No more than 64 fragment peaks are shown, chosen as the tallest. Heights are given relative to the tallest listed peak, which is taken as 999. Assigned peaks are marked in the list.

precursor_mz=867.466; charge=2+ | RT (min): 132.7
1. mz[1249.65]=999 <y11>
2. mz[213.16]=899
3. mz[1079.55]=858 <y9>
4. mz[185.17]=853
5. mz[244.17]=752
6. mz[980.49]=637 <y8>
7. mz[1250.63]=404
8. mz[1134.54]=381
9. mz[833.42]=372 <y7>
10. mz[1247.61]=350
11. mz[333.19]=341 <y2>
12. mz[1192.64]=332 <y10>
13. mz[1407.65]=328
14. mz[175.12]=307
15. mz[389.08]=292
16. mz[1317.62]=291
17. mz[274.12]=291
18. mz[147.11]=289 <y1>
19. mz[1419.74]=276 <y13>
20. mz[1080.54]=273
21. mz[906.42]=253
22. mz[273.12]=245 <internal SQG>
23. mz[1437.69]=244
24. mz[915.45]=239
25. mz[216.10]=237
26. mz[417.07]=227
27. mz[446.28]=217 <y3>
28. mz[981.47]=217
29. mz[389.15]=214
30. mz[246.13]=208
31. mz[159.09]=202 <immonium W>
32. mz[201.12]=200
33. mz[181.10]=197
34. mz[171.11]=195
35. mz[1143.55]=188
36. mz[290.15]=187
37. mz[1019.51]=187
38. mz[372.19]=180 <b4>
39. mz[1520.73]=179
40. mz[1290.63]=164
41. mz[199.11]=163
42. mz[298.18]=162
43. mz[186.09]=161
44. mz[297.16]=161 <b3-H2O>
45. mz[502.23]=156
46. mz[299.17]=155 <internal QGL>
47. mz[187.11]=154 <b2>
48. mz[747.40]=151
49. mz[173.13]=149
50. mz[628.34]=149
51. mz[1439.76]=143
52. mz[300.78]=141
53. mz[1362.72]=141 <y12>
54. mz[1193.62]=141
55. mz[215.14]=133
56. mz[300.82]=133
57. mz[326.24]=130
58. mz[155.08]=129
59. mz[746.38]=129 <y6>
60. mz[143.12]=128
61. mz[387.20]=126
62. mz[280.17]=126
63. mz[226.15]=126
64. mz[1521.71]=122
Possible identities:
#1 VSQGLGIVFSNGEIWK (prob. 0.99)
Molecular formula: C80H124N20O23
Calculated monoisotopic mass: 1732.9148 Da
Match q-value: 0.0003
Measured neutral mass: 1732.917 Da
Order not fixed by the main ion series: V1-S2, N11-E13

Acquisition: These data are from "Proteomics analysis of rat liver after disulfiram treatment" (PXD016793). The sample analysed here came from Rattus norvegicus. Sample conditions: strain: Sprague-Dawley; material: liver; treatment: disulfiram; dose: 100 mg/kg body weight; medium: standard diet; time: 12 weeks. Proteolysis: trypsin. The instrument in this experiment was Q Exactive; ions were fragmented by HCD.